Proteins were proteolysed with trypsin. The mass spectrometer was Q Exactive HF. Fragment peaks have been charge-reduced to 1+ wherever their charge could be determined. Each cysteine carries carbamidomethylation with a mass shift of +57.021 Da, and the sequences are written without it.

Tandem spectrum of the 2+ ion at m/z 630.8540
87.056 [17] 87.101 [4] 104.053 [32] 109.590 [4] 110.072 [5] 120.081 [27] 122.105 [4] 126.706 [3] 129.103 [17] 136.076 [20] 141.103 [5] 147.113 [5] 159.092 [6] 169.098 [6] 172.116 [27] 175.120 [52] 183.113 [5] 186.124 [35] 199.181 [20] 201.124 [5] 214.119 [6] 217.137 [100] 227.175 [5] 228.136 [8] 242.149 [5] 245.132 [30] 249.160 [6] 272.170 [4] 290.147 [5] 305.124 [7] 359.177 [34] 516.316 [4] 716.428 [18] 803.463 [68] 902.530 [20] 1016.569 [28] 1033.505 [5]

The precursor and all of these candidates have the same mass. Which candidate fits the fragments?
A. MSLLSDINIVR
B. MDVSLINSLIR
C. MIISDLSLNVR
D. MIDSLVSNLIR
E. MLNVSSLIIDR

MLNVSSLIIDR, listed as E. Totals of matched b and y ions: 1 for A, 1 for B, 3 for C, 3 for D and 9 for E.

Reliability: 99%
What each peak is:
217.137,a2
803.463,y7
175.120,y1
186.124,int(NV-28)
359.177,b3
104.053,imm M
245.132,b2
1016.569,y9
902.530,y8
199.181,int(LI-28)
716.428,y6
87.056,imm N
228.136,int(LN)
214.119,int(NV)
227.175,int(LI)
183.113,int(SL-18)
290.147,y2
201.124,int(SL)
516.316,y4